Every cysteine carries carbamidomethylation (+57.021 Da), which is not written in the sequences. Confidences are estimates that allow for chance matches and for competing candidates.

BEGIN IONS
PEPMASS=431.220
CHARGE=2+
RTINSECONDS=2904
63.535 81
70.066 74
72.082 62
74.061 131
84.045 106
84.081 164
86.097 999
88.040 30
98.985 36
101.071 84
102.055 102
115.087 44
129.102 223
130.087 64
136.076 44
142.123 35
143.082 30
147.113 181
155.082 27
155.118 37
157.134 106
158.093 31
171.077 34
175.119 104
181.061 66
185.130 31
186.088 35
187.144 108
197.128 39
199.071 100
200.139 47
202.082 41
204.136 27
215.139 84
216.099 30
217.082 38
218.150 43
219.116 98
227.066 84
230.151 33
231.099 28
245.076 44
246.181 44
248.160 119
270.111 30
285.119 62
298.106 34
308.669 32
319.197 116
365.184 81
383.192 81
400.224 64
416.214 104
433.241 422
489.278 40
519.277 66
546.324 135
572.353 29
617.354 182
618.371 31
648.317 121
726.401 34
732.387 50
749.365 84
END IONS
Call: EDAINATK - likely; EDALNATK - long shot
Identified fragments under the best match: 74.061 = Imm-T, 84.045 = Imm-E-H2O, 84.081 = Imm-K-NH3, 86.097 = Imm-L/I, 88.040 = Imm-D, 102.055 = a1, 129.102 = y1-H2O, 130.087 = y1-NH3, 147.113 = y1, 157.134 = int(AI-CO), 158.093 = int(NA-CO), 185.130 = int(AI), 186.088 = int(NA), 217.082 = a2, 227.066 = b2-H2O, 230.151 = y2-H2O, 245.076 = b2, 248.160 = y2, 298.106 = b3-H2O, 319.197 = y3, 416.214 = y4-NH3, 433.241 = y4, 546.324 = y5, 732.387 = y7

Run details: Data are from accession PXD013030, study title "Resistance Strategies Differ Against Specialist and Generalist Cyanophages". Experimental condition: organism: Synechococcus; treatment: cyanophage infection. Cleavage enzyme: trypsin. The mass spectrometer used was Q Exactive, with HCD as the fragmentation method.